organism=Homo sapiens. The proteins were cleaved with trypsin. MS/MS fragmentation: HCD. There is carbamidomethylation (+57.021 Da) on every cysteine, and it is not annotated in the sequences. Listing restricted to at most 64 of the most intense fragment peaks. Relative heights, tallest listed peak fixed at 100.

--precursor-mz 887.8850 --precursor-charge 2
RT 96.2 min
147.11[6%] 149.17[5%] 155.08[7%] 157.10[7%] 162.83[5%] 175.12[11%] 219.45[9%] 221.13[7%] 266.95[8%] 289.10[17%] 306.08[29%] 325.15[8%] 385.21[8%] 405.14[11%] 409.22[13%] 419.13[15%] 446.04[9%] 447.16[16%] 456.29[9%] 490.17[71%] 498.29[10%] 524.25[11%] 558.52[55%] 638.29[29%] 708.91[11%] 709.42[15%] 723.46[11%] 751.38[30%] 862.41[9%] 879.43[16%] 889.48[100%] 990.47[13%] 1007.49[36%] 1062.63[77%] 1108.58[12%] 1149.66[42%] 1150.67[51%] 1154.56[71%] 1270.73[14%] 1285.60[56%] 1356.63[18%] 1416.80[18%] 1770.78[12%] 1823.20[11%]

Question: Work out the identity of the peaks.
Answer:
y1 +R	175.12
y3 +SF	409.22
y4 +D	524.25
y5 +N	638.29
y6 +I	751.38
y7 +Q	879.43
y8 +Q	1007.49
y9 +F	1154.56
y10 +M	1285.60
y11 +A	1356.63
b3 +(+43.01)-SCQ	419.13
b4 +A	490.17
y7-NH3	862.41
y8-NH3	990.47

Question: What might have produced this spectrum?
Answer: (+43.01)-SCQAMFQQINDSFR - 0.99

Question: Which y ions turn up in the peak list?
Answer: y1, y3, y4, y5, y6, y7, y8, y9, y10 and y11.